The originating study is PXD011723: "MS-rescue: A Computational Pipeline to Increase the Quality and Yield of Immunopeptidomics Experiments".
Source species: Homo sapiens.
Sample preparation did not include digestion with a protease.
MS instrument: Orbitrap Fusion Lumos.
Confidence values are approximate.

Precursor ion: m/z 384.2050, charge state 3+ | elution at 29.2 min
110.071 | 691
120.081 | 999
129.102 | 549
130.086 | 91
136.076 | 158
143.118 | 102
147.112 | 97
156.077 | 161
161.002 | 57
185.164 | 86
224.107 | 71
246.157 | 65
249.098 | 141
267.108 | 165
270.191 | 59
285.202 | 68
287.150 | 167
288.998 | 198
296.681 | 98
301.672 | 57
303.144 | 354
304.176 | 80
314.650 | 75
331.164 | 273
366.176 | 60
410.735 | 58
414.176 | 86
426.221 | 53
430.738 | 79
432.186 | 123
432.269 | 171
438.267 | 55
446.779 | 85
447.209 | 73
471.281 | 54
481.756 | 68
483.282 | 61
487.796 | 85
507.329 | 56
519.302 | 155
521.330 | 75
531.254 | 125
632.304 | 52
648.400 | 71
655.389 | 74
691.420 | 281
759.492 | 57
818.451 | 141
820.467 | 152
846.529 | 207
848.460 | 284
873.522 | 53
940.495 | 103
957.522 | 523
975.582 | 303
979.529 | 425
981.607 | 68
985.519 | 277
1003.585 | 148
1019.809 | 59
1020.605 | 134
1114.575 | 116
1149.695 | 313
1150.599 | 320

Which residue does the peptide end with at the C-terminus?
F = phenylalanine.

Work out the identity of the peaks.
{"y(2)": 303.144, "y(3)": 432.186, "y(4)": 531.254, "y(5)": 632.304, "b(2)": 304.176, "b(3)": 432.269, "b(4)": 519.302, "b(7)": 848.460, "b(8)": 985.519, "y(3)-H2O": 414.176, "b(2)-NH3": 287.150, "b(5)-H2O++": 301.672, "a(7)": 820.467, "a(8)": 957.522, "parent": 1150.599, "internal VEH": 366.176, "imm. H": 110.071, "imm. F": 120.081}

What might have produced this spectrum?
1. FRKSTVEHF [99%]